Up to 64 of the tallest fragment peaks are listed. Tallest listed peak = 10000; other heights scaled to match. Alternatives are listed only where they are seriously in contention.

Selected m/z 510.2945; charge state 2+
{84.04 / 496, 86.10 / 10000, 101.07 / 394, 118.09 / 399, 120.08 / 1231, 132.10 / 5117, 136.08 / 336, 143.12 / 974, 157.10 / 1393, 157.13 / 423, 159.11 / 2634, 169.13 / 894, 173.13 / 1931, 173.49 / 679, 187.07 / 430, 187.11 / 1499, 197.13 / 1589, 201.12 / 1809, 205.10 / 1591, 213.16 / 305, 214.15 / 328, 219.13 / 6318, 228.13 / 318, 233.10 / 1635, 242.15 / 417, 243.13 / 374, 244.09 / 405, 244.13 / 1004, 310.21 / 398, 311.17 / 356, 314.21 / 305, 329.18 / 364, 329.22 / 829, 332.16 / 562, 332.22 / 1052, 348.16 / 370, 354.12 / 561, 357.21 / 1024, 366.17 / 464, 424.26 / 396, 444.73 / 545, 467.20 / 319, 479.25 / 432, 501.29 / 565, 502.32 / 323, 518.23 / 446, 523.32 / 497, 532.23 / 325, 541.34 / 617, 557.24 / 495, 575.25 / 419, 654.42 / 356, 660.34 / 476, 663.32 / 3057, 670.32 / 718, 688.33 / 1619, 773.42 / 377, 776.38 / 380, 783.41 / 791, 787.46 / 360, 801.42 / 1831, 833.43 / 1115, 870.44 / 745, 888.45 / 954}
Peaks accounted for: 132.10 (y1), 219.13 (y2), 366.17 (y3), 479.25 (y4), 242.15 (b2), 329.18 (b3), 541.34 (b5), 654.42 (b6), 201.12 (y2-H2O), 348.16 (y3-H2O), 311.17 (b3-H2O), 424.26 (b4-H2O), 523.32 (b5-H2O), 101.07 (a1), 214.15 (a2), 501.29 (precursor-H2O 2+), 213.16 (internal-LV), 314.21 (internal-LSL), 84.04 (Imm-Q-NH3), 86.10 (Imm-L/I)
Hits: {"QLSLVLM(+15.99)SL": "80%", "TINVLIM(+15.99)TV": "10%"}
More than one sequence is compatible with the scan.
Observed mass: 1018.574 Da
Probably mixed in: TMVGEGILSL/2 at m/z 510.28, with 233.10 (b2), 332.16 (b3), 332.22 (y3), 502.32 (y5), 518.23 (b5), 575.25 (b6), 688.33 (b7), 787.46 (y8), 801.42 (b8), 888.45 (b9)

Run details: This one is from Homo sapiens. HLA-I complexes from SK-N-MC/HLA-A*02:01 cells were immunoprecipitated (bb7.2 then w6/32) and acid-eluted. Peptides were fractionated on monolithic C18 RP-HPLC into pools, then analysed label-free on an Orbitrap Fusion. Conditions of this sample: run type: fraction series; strain: SK-N-MC expressing HLA-A*02:01; material: cells; health: Ewing sarcoma; treatment: interferon gamma; dose: 100 IU/mL; time: 24 h; extract: HLA class I peptides (bb7.2 immunoprecipitation); fraction: 2. The analysis was done without digesting the sample with a protease. Mass spectrometer Orbitrap Fusion, fragmentation HCD.